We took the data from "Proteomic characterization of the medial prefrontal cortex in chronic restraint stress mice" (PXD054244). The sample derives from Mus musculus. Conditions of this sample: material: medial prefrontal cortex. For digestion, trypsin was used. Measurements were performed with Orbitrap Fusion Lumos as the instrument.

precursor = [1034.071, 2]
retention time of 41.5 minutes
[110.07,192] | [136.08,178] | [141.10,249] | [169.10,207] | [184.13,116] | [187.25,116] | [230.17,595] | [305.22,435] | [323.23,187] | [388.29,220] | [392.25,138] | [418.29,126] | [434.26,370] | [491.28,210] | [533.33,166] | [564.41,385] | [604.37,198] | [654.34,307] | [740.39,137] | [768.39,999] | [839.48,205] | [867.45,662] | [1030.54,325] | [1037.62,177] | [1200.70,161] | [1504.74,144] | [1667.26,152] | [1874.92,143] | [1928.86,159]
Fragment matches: 564.41 y2 +K[TMTpro]I, 1037.62 y7, 1200.70 y8 +Y, 434.26 b1 +[TMTpro]-E, 491.28 b2 +G, 654.34 b3 +Y, 768.39 b4 +N, 867.45 b5 +V, 1030.54 b6 +Y, 740.39 a4, 136.08 immonium Y, 305.22 tag ion
Best match: [TMTpro]-EGYNVYGTESVK[TMTpro]I
Confidence: high, 99%
Alternatives: none
Modifications: a TMTpro tag on the N-terminus and a TMTpro tag on K12; Monoisotopic mass: 2066.1181 Da; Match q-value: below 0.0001; Protein match: Glutamate receptor 3 (Gria3, Q9Z2W9); Protein positions: 876-888; Taxon: Mus musculus; Order not fixed by the main ion series: G7-V11, K12-I13